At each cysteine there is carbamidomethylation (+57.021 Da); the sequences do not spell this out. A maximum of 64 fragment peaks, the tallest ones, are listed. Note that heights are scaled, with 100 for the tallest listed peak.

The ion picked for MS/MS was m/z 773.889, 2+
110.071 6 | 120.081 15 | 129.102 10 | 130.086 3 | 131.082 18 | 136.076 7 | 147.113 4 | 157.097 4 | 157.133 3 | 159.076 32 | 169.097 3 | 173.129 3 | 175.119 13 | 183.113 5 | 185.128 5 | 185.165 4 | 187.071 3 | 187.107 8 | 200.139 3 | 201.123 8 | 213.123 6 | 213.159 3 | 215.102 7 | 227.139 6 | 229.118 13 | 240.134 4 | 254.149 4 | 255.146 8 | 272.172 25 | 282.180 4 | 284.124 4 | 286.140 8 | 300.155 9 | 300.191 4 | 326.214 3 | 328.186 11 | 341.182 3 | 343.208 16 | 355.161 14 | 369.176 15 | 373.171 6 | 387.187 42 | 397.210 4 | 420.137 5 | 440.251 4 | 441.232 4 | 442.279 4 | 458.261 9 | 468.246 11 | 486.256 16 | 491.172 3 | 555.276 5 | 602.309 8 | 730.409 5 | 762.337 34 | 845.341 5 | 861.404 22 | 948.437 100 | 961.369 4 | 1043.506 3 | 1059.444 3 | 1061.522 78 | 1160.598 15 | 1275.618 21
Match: SALDVISVCCVAPR (confidence 0.99)
Formula: C64H111N19O21S2
Backbone bonds with an ion: 11 of 13
Protein: Protein mahjong (LOC118278579, A0A9R0E6Q5)
Protein's organism: Spodoptera frugiperda
Observed mass: 1545.763 Da
Annotation:
m/z 131.082: a2
m/z 157.133: internal AL-CO
m/z 159.076: b2
m/z 169.097: internal AP
m/z 173.129: internal IS-CO
m/z 175.119: y1
m/z 183.113: internal IS-H2O
m/z 185.128: internal AL
m/z 185.165: internal VI-CO
m/z 187.107: internal SV
m/z 201.123: internal IS
m/z 213.159: internal VI
m/z 215.102: internal DV
m/z 229.118: internal LD
m/z 254.149: b3-H2O
m/z 255.146: y2-NH3
m/z 272.172: y2
m/z 282.180: internal VIS-H2O
m/z 300.155: internal ALD
m/z 300.191: internal VIS
m/z 328.186: internal LDV
m/z 343.208: y3
m/z 369.176: b4-H2O
m/z 387.187: b4
m/z 420.137: internal VCC
m/z 442.279: y4
m/z 458.261: a5
m/z 468.246: b5-H2O
m/z 486.256: b5
m/z 491.172: internal CCVA
m/z 602.309: y5
m/z 762.337: y6
m/z 861.404: y7
m/z 948.437: y8
m/z 1043.506: y9-H2O
m/z 1061.522: y9
m/z 1160.598: y10
m/z 1275.618: b12

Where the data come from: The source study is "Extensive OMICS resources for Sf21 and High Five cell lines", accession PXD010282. The study's record names Spodoptera frugiperda and Trichoplusia ni. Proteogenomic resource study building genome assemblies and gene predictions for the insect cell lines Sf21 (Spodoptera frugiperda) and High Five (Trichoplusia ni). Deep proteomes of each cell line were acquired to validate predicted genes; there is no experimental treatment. Conditions of this sample: strain: Sf21; material: cells; extract: tryptic peptides, high pH reversed-phase prefractionated; method: MaxQuant Andromeda peak list, HCD FTMS. Proteins were proteolysed with trypsin. Fragments with a clear isotope pattern were recalculated as singly charged ions.